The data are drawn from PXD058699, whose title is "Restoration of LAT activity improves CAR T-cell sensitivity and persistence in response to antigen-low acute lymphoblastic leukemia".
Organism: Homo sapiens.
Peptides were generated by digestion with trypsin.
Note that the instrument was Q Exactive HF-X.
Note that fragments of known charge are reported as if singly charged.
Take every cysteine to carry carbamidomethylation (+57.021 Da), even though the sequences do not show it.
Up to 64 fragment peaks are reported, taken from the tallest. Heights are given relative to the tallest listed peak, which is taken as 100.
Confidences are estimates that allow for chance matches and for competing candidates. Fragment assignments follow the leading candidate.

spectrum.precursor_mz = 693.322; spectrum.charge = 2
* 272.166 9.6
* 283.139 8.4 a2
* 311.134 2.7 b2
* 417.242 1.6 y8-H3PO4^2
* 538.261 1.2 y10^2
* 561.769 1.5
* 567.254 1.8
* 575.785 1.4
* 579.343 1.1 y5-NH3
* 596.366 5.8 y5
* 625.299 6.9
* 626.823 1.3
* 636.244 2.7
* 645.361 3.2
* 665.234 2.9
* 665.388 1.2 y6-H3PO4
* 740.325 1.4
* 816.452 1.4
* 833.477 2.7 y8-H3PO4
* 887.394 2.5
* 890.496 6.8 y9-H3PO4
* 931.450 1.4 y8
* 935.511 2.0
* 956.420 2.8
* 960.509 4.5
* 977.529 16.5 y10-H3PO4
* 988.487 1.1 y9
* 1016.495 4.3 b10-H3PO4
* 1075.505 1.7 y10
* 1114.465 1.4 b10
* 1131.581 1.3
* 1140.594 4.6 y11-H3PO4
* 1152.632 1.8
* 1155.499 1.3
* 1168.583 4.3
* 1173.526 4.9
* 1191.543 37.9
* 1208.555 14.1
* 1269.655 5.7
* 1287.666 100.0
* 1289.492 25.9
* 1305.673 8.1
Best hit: FYSGPAS[Phospho]PARPR
Match confidence: near certain, 99%
PTMs: phosphorylation on S7; Molecular formula: C59H89N18O19P; Matched intensity: 20%; Backbone bonds with an ion: 5 of 11; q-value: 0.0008; Protein: ATPase family AAA domain-containing protein 2 (ATAD2, Q6PL18); Cleavage: one end was not made by the enzyme; Order not fixed by the main ion series: F1-Y2, P5-S7, P8-R10, P11-R12